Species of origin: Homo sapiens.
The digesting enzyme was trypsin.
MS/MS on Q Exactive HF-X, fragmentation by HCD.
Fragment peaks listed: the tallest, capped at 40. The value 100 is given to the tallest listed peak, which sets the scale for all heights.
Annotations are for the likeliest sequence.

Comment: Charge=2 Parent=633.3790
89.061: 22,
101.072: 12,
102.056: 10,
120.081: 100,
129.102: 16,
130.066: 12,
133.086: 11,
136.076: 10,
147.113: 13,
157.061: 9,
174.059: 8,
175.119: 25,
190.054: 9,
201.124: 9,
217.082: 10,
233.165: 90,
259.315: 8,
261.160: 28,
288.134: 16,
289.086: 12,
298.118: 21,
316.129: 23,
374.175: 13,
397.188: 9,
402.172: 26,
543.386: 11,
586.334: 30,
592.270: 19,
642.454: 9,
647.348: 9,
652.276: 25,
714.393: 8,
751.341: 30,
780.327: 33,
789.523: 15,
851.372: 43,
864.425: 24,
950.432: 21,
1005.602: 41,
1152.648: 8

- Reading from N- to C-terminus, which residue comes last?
  It is lysine (K).

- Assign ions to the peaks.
  120.08 [Imm-F]; 233.17 [a2]; 1005.60 [y9]; 261.16 [b2]; 129.10 [y1-H2O]; 789.52 [y7]; 147.11 [y1]; 543.39 [y5]; 102.06 [Imm-E]; 642.45 [y6]

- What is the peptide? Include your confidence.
  1. LFSEFVLALVK (99%)